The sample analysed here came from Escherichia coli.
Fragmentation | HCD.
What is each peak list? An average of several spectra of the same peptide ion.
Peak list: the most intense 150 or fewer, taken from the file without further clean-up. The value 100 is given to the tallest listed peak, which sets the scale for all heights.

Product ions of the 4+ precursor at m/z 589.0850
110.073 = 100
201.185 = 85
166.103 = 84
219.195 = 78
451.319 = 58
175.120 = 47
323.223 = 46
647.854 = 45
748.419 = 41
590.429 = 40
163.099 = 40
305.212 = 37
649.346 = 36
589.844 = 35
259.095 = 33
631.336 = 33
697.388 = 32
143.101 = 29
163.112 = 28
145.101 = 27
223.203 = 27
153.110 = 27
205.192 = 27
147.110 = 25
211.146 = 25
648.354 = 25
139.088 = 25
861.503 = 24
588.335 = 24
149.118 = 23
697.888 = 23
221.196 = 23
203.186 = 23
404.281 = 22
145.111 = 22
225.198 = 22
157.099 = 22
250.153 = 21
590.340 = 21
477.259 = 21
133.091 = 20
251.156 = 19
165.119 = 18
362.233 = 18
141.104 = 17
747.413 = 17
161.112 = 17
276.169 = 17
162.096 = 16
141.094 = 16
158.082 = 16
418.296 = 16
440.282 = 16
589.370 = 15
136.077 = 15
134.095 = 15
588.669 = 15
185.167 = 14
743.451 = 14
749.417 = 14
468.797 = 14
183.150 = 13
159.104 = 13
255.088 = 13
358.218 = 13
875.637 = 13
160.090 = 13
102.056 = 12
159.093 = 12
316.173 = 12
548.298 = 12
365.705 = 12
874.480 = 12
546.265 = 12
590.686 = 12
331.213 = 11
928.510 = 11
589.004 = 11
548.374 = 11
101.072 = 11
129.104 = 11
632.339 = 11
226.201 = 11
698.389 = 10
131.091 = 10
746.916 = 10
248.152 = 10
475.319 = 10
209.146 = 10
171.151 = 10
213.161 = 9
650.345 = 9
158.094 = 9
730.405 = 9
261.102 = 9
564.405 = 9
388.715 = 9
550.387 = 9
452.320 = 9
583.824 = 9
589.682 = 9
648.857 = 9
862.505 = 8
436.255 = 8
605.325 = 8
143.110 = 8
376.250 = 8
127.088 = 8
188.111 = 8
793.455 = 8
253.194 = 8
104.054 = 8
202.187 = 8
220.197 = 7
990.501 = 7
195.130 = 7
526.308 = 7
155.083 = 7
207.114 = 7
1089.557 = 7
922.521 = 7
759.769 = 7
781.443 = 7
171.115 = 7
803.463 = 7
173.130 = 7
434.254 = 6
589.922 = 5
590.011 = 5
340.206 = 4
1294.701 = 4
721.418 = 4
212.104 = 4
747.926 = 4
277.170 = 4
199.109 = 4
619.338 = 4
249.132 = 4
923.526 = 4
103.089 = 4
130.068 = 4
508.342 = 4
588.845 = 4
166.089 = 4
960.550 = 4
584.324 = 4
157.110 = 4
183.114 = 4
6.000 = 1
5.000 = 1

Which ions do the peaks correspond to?
175.12 y1 +R, 276.17 y2 +T, 468.80 y5^2 +K(+304.21)VE, 526.31 y6^2 +D, 583.82 y7^2 +D, 619.34 y8^2 +A, 1294.70 y9 +G, 647.85 y9^2, 697.39 y10^2 +V, 746.92 y11^2 +V, 803.46 y12^2 +L, 362.23 b1 +(+304.21)-G, 477.26 b2 +D, 548.30 b3 +A, 649.35 b4 +T, 748.42 b5 +V, 861.50 b6 +L, 157.11 y1-H2O, 158.09 y1-NH3, 631.34 b4-H2O, 730.41 b5-H2O, 102.06 imm(E), 305.21 tag ion, 277.17 y2+i, 584.32 y7^2+i, 632.34 b4-H2O+i, 648.35 y9^2+i, 648.86 y9^2+2i, 650.35 b4+i, 697.89 y10^2+i, 698.39 y10^2+2i, 747.41 y11^2+i, 747.93 y11^2+2i, 749.42 b5+i, 862.51 b6+i

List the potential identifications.
(+304.21)-GDATVLVVGADDK(+304.21)VETR - very high

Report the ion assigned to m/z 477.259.
m/z 477.259 is due to b2, that is, the first 2 residues (GD), charge 1+.

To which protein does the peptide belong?
Multidrug efflux pump subunit AcrA (acrA, P0AE06), residues 319 to 335.

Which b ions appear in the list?
b1, b2, b3, b4, b5 and b6.

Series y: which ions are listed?
y1, y2, y5, y6, y7, y8, y9, y10, y11 and y12.